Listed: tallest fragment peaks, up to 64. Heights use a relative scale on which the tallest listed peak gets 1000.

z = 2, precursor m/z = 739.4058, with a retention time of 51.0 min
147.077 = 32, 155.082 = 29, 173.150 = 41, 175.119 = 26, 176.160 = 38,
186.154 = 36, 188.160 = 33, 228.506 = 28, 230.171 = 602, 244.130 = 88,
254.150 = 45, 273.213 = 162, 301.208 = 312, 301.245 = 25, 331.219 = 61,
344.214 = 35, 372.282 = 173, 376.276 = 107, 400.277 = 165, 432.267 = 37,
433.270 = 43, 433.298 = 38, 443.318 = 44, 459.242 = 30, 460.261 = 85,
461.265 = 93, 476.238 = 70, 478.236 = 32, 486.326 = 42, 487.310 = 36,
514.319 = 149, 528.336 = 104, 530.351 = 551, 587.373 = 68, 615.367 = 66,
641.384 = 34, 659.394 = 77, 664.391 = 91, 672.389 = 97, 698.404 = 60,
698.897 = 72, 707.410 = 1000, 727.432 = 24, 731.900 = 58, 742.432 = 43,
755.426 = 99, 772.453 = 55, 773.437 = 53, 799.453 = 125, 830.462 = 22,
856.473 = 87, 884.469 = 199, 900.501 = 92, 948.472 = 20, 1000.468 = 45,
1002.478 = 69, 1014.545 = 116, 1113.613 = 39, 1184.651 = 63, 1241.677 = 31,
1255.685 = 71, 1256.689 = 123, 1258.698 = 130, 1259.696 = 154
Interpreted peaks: y(1) at 376.276; y(2) at 433.298; y(3) at 530.351; y(4) at 659.394; b(1) at 301.208; b(2) at 400.277; b(3) at 514.319; b(4) at 615.367; b(5) at 672.389; b(7) at 948.472; y(4)-H2O at 641.384; y(5)-CH4SO at 742.432; y(6)-CH4SO at 799.453; y(7)-CH4SO at 900.501; y(8)-CH4SO at 1014.545; y(9)-CH4SO at 1113.613; b(6)-CH4SO at 755.426; b(7)-CH4SO at 884.469; a(1) at 273.213; a(2) at 372.282; a(3) at 486.326; a(4) at 587.373; prec-CH4SO^2 at 707.410; cleaved tag at 230.171
Putative peptide: [+229.1629]-AVNTGM[+15.9949]EPGK[+229.1629] [0.99]
Monoisotopic mass: 1476.8012 Da
Mass error: -2.8 ppm
Backbone bonds with an ion: 9 of 9
Protein match: Large ribosomal subunit protein uL10 (RPP0, P05317)

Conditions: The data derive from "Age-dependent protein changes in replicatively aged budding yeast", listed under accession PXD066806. Species: Saccharomyces cerevisiae. The sample: strain: BY4743 (diploid); material: isolated nuclei. Proteolytic enzyme: trypsin. Spectra from Q Exactive.